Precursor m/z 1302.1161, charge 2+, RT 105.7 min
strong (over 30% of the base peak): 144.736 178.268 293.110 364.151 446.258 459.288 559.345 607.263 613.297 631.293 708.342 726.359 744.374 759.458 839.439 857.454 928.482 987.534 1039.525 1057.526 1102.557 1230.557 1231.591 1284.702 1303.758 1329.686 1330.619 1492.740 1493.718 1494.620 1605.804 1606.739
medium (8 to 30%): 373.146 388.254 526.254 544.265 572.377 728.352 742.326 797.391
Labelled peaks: 388.254 (y(4)), 459.288 (y(5)), 572.377 (y(6)), 1329.686 (y(13)), 1492.740 (y(14)), 1605.804 (y(15)), 293.110 (b(2)), 364.151 (b(3))
Candidate peptides:
#1 YEAYGWEVLYVENGNEDLAGIAK 90%
Theoretical neutral mass: 2602.2227 Da | Precursor error: -2.0 ppm | Share of listed intensity explained: 15% | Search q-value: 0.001 | Precursor neutral mass: 2602.218 Da | Residues whose order the peaks leave open: Y1-E2, Y4-V8, V11-D17, G20-K23

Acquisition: Proteolysis: trypsin. Fragment ions were generated by HCD.